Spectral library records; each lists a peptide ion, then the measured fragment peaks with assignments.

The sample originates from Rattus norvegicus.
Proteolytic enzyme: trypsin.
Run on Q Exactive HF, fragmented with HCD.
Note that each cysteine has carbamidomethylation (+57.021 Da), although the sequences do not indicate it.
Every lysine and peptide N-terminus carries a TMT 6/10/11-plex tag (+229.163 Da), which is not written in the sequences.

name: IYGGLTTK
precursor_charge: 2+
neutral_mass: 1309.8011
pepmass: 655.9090
101.072 [0.04]; 110.072 [0.04]; 112.076 [0.05]; 136.076 [0.11] "immonium Y"; 159.077 [0.04]; 173.150 [0.06]; 175.156 [0.03]; 176.160 [0.04]; 186.088 [0.12]; 187.145 [0.04];
212.103 [0.03]; 226.083 [0.04]; 226.158 [0.03]; 230.171 [1.00] "cleaved tag"; 230.197 [0.04]; 248.181 [0.08]; 256.080 [0.03]; 274.092 [0.04]; 304.279 [0.04]; 304.312 [0.05];
315.259 [0.25] "a1"; 329.238 [0.04]; 343.255 [0.41] "b1"; 376.277 [0.47] "y1"; 410.504 [0.03]; 411.499 [0.03]; 456.727 [0.10]; 477.325 [0.09] "y2"; 491.303 [0.26]; 506.318 [0.12] "b2";
507.280 [0.09]; 527.368 [0.03]; 553.266 [0.03]; 553.771 [0.03]; 558.349 [0.08]; 563.341 [0.06] "b3"; 578.369 [0.13] "y3"; 586.345 [0.08]; 596.796 [0.04]; 609.393 [0.05];
620.365 [0.04] "b4"; 622.342 [0.18]; 627.406 [0.10]; 634.903 [0.04]; 637.388 [0.75]; 643.368 [0.03]; 670.343 [0.15]; 691.466 [0.04] "y4"; 709.377 [0.28]; 711.371 [0.05];
727.363 [0.09]; 733.440 [0.08] "b5"; 748.476 [0.04] "y5"; 805.496 [0.18] "y6"; 822.464 [0.05]; 823.473 [0.05]; 827.420 [0.04]; 855.415 [0.07]; 856.420 [0.10]; 912.438 [0.09];
913.444 [0.10]; 934.541 [0.04]; 956.487 [0.04]; 968.562 [0.30] "y7"; 981.546 [0.05]; 983.486 [0.05]; 984.495 [0.07]; 1041.503 [0.04]; 1081.639 [0.08]; 1124.536 [0.06];
1142.555 [0.06]; 1152.681 [0.18]; 1153.683 [0.30]; 1155.703 [0.26]; 1156.687 [0.20]
Posterior probability: 0.99

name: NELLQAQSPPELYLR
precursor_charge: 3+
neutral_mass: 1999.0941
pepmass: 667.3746
101.071 [0.35] "immonium Q"; 102.056 [0.06] "immonium E"; 110.071 [0.03]; 120.081 [0.10]; 136.076 [0.27] "immonium Y"; 157.097 [0.07] "int SP-CO"; 167.081 [0.03] "int SP-H2O"; 171.076 [0.03]; 172.108 [0.03] "int QA-CO"; 175.119 [0.13] "y1";
183.077 [0.05]; 185.093 [0.06] "int SP"; 197.481 [0.02]; 198.087 [0.07] "int QS-H2O"; 199.072 [0.07]; 200.103 [0.17] "int QA"; 215.140 [0.03] "int EL-CO"; 216.097 [0.06] "int QS"; 217.180 [0.03]; 225.123 [0.04] "int EL-H2O";
227.103 [0.07] "int PE"; 230.170 [0.17] "cleaved tag"; 242.152 [0.13] "int LQ"; 243.133 [0.03] "int EL"; 248.181 [0.05]; 270.109 [0.05]; 287.135 [0.04] "int AQS"; 288.205 [0.03] "y2"; 293.674 [0.11]; 304.271 [0.04];
304.307 [0.08]; 329.238 [0.05]; 340.187 [0.05] "int PEL"; 344.212 [0.07] "b1"; 350.217 [0.13]; 358.726 [0.03]; 376.276 [0.40]; 395.726 [0.11] "y6²⁺"; 411.434 [0.02]; 414.243 [0.04];
444.255 [0.30] "y7²⁺"; 448.712 [0.03]; 450.266 [0.03]; 451.266 [0.05] "y3"; 473.258 [0.47] "b2"; 473.333 [0.05]; 489.362 [0.12]; 490.316 [0.03]; 542.786 [0.04] "y9-H2O²⁺"; 555.335 [0.04];
558.341 [0.06] "a3"; 564.355 [0.15] "y4"; 585.338 [0.05]; 586.341 [1.00] "b3"; 588.341 [0.05]; 590.408 [0.13]; 591.364 [0.03]; 639.328 [0.03]; 645.344 [0.03]; 671.425 [0.09];
693.397 [0.07] "y5"; 694.390 [0.03]; 699.426 [0.75] "b4"; 705.440 [0.14]; 716.450 [0.07]; 730.408 [0.03]; 761.351 [0.18]; 790.449 [0.50] "y6"; 792.420 [0.07]; 799.493 [0.06] "a5";
818.516 [0.04]; 826.466 [0.03]; 827.483 [0.51] "b5"; 870.490 [0.08]; 887.501 [0.81] "y7"; 898.519 [0.20] "b6"; 915.540 [0.04]; 924.417 [0.28]; 974.534 [0.53] "y8"; 1026.573 [0.10] "b7";
1037.490 [0.07]; 1067.557 [0.03]; 1084.574 [0.06] "y9-H2O"; 1085.578 [0.07] "y9-NH3"; 1102.592 [0.14] "y9"; 1103.581 [0.08]; 1113.610 [0.06] "b8"; 1138.574 [0.03]; 1139.567 [0.04]; 1148.585 [0.03];
1155.631 [0.03] "y10-H2O"; 1166.543 [0.09]; 1173.614 [0.09] "y10"; 1174.636 [0.06]; 1619.704 [0.04]; 1986.219 [0.03]
Posterior probability: 0.99